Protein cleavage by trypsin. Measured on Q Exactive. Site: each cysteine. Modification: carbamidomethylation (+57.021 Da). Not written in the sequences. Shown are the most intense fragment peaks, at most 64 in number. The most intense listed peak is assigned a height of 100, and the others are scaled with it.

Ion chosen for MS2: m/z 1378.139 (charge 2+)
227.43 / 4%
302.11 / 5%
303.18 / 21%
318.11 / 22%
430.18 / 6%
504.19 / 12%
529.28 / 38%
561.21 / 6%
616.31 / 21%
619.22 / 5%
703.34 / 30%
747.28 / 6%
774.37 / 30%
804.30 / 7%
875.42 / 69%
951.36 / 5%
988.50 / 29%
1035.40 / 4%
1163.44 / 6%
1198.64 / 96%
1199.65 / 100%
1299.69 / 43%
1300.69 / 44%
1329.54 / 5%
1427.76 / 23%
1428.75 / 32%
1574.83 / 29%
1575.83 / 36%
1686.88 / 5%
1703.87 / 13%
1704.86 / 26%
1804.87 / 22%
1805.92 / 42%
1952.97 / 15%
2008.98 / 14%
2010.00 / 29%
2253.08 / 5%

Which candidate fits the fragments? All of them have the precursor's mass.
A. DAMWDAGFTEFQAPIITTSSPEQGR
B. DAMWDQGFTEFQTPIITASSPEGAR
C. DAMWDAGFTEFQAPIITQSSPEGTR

DAMWDQGFTEFQTPIITASSPEGAR, candidate B. The number of matched b and y ions is 5 for A, 19 for B and 5 for C.

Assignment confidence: 99%
Peak labels:
302.11: internal WD
303.18: y3+
318.11: b3+
430.18: internal WDQ
504.19: b4+
529.28: y5+
616.31: y6+
619.22: b5+
703.34: y7+
747.28: b6+
774.37: y8+
804.30: b7+
875.42: y9+
951.36: b8+
988.50: y10+
1035.40: b9-NH3+
1163.44: b10-H2O+
1198.64: y12+
1199.65: y12+ M+1
1299.69: y13+
1300.69: y13+ M+1
1427.76: y14+
1428.75: y14+ M+1
1574.83: y15+
1575.83: y15+ M+1
1703.87: y16+
1704.86: y16+ M+1
2008.98: y19+